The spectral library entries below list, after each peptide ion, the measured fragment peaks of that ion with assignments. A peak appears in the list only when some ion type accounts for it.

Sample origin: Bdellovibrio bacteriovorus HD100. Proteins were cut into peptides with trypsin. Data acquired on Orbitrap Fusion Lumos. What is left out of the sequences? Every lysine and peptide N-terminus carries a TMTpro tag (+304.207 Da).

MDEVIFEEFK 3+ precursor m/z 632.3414
120.080   0.399 <Imm-F>
233.164   0.030 <IF-CO internal>
249.123   0.135 <FE-CO internal>
259.091   0.049 <EE internal>
261.159   0.039 <IF internal>
277.117   0.163 <FE internal>
299.697   0.054 <y2²⁺>
305.213   0.047 <whole tag>
390.200   0.063 <IFE internal>
406.160   0.039 <FEE internal>
436.254   0.064 <b1>
451.319   0.589 <y1>
551.281   0.145 <b2>
598.387   0.450 <y2>
652.329   0.066 <a3>
680.323   0.686 <b3>
709.419   0.057 <y3-H2O>
727.430   0.220 <y3>
751.396   0.137 <a4>
761.381   0.018 <b4-H2O>
779.391   1.000 <b4>
838.462   0.044 <y4-H2O>
856.471   0.103 <y4>
864.480   0.035 <a5>
892.475   0.466 <b5>
1003.539   0.060 <y5>
1039.544   0.034 <b6>
1168.585   0.018 <b7>
Posterior probability: 0.99

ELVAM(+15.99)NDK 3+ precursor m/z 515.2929
219.080   0.031 <AM(+15.99) internal>
262.085   0.061 <M(+15.99)N internal>
305.214   0.220 <whole tag>
377.111   0.050 <M(+15.99)ND internal>
405.702   0.041 <y4-NH3²⁺>
406.261   0.044 <a1>
434.257   0.488 <b1>
451.320   0.527 <y1>
519.346   0.100 <a2>
547.341   1.000 <b2>
566.346   0.279 <y2>
618.413   0.132 <a3>
646.408   0.738 <b3>
663.364   0.104 <y3-NH3>
680.390   0.347 <y3>
689.449   0.033 <a4>
717.446   0.527 <b4>
763.431   0.033 <y4-CH4SO>
827.424   0.039 <y4>
834.468   0.030 <y5-CH4SO>
Posterior probability: 0.99

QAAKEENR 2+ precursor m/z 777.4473
289.161   0.710 <y2>
418.204   0.445 <y3>
433.273   0.702 <b1>
575.344   0.308 <b3>
768.934   1.000 <precursor-NH3²⁺>
1121.622   0.433 <y7>
1265.732   0.294 <b6>
Posterior probability: 0.95

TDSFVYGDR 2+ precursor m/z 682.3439
305.215   0.165 <whole tag>
330.140   0.099 <y3-NH3>
336.119   0.064 <YGD internal>
347.167   0.109 <y3>
493.204   0.135 <y4-NH3>
510.229   0.108 <y4>
521.289   0.215 <b2>
608.319   0.123 <b3>
727.396   0.065 <a4>
755.388   0.364 <b4>
843.397   1.000 <y7>
854.457   0.282 <b5>
958.429   0.145 <y8>
1017.531   0.066 <b6>
1189.553   0.203 <b8>
Posterior probability: 0.99